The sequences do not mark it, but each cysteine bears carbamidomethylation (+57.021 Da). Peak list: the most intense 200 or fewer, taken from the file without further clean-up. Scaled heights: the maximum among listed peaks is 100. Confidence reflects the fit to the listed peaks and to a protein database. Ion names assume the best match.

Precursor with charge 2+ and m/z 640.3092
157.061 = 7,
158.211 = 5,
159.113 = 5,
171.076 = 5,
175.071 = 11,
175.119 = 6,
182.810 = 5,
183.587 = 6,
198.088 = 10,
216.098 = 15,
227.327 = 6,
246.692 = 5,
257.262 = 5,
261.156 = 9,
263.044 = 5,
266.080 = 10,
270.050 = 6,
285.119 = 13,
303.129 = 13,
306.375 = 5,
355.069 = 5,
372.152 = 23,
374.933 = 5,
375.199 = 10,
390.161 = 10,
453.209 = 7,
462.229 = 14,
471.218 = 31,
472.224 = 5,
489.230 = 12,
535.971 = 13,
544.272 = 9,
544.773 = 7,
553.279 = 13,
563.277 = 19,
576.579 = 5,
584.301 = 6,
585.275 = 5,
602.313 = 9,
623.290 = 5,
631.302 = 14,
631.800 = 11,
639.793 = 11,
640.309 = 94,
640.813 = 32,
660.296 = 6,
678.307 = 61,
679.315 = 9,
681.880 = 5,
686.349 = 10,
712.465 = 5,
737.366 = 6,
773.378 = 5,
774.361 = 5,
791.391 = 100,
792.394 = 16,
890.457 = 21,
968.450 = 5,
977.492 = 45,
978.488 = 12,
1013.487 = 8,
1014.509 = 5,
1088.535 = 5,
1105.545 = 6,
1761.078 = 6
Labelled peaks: y1+ = 175.119, b2-H2O+ = 198.088, b2+ = 216.098, b3-H2O+ = 285.119, b3+ = 303.129, b4-H2O+ = 372.152, b4+ = 390.161, prec-H2O++ = 631.302, prec-H2O++ iso1 = 631.800, prec++ = 640.309, prec++ iso1 = 640.813, y8+ = 890.457, y9+ = 977.492, y9+ iso1 = 978.488
Rank 1: TNSSTSPSLETR, fairly confident
Mods: none | Formula: C50H86N16O23 | Bond coverage: 4 of 11 | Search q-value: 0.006

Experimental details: Sample conditions: material: plasma. Digestion was done with trypsin. The method of fragmentation was HCD.